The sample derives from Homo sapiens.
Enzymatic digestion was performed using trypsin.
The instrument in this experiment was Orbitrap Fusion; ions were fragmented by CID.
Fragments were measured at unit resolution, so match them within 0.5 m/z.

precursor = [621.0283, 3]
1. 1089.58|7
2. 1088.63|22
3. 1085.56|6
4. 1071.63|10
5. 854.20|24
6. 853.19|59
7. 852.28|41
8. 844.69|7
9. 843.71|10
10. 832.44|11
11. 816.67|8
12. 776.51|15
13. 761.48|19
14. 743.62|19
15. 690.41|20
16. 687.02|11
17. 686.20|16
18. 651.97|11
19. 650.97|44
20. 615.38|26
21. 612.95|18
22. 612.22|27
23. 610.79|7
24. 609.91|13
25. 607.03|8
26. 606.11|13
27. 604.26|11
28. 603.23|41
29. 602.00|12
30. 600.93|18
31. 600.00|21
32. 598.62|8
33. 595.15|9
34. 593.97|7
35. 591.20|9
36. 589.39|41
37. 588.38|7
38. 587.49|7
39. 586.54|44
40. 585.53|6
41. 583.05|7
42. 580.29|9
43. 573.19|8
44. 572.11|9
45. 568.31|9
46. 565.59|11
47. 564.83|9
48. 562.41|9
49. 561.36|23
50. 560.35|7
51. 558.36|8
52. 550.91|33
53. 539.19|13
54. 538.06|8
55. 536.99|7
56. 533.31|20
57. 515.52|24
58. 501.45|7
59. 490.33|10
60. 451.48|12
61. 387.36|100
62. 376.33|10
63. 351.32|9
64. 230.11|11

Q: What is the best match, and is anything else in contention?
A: [+229.1629]-AK[+229.1629]DQQAAEANK[+229.1629] (prob. 99%)

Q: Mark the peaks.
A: 387.36 is b3^2, 650.97 is b8^2, 586.54 is b7^2, 550.91 is b6^2, 615.38 is p-H2O^3, 515.52 is b5^2, 561.36 is y3, 1088.63 is y8, 690.41 is y4, 761.48 is y5, 743.62 is b10^2, 451.48 is b4^2, 832.44 is y6, 376.33 is y1, 490.33 is y2, 562.41 is y3 M+1, 1089.58 is y8 M+1